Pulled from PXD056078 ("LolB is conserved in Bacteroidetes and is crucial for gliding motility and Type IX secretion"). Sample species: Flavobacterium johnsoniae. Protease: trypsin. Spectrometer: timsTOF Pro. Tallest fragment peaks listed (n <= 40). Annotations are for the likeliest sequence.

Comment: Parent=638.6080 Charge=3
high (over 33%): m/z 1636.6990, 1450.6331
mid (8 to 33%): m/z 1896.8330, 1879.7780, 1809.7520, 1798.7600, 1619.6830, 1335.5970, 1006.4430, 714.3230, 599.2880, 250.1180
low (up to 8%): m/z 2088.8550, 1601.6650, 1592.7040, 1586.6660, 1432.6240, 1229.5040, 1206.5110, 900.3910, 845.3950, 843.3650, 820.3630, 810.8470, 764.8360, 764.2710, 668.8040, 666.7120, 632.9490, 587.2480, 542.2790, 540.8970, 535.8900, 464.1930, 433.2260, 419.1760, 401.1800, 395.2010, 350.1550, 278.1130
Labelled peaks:
395.20 → y3
542.28 → y4
599.29 → y5
714.32 → y6
843.37 → y7
1006.44 → y8
1335.60 → y11
1450.63 → y12
1636.70 → y13
900.39 → y14++
278.11 → b2
464.19 → b3
1432.62 → y12-H2O
1619.68 → y13-NH3
250.12 → a2
Candidates:
1) NYWDSNKYEDGFGYR: near certain, 99%
Calculated mass: 1912.8016 Da
Precursor mass error: +0.3 ppm
Matched intensity: 67%
Backbone bonds with an ion: 10 of 14
Species: Flavobacterium johnsoniae
Measured neutral mass: 1912.802 Da